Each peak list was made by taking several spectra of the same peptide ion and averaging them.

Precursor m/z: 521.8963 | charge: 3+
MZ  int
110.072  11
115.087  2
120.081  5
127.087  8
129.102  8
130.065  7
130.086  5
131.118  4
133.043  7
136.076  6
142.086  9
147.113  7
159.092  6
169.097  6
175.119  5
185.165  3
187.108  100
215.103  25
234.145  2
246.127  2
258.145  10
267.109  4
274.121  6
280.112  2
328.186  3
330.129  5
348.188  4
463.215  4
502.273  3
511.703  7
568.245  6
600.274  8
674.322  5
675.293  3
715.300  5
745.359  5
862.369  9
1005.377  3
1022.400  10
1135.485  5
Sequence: DVDVLC(cam)FDHDNSK, probability 99%
Elemental formula: C65H98N18O25S
Monoisotopic mass: 1562.6671 Da
Bonds covered: 11 of 12
Source protein: Iron(3+)-hydroxamate-binding protein FhuD (fhuD, P07822)
Location: 232-244
Species: Escherichia coli
Fragment matches: 110.072: immonium H, 120.081: immonium F, 129.102: y1-H2O, 130.086: y1-NH3, 133.043: immonium C(cam), 147.113: y1, 187.108: a2, 215.103: b2, 234.145: y2, 246.127: int(LC(cam)-CO), 274.121: int(LC(cam)), 328.186: int(DVL), 330.129: b3, 348.188: y3, 463.215: y4, 511.703: y8(2+), 568.245: y9(2+), 600.274: y5, 675.293: y11(2+), 715.300: y6, 862.369: y7, 1005.377: y8-NH3, 1022.400: y8, 1135.485: y9

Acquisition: organism=Escherichia coli. Peptide fragmentation: HCD.